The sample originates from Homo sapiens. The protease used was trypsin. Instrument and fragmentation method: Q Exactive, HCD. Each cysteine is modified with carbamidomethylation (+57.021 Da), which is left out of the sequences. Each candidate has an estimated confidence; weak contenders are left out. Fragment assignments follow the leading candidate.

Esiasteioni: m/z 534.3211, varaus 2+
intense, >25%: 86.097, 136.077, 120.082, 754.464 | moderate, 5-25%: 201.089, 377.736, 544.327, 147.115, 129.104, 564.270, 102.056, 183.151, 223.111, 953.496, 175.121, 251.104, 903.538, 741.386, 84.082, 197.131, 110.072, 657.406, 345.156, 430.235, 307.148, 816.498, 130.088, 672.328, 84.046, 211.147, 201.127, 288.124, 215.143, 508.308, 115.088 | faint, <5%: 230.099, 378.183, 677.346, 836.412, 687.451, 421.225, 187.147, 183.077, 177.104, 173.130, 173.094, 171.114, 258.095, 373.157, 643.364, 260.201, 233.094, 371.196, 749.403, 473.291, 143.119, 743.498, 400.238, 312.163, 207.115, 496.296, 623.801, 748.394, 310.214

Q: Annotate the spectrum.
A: 86.097: imm. L/I, 754.464: y7, 201.089: b2, 377.736: y7²⁺, 544.327: y5, 102.056: a1, 175.121: y1, 657.406: y6, 84.046: imm. E-H2O, 183.077: b2-H2O, 173.094: a2, 473.291: y4

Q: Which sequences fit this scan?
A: EAIPLALQGR
Match confidence: near certain
Other candidates: none close

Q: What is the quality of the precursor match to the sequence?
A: The m/z calculates to 534.3140, so the error is +13.2 ppm.

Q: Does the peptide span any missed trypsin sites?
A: The peptide contains none.

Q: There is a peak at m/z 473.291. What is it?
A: The peak at m/z 473.291 is the ion y4, which here means the last 4 residues (LQGR), charge 1+.

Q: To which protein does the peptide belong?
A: Probable ATP-dependent RNA helicase DDX47 (DDX47, Q9H0S4), residues 53 to 62.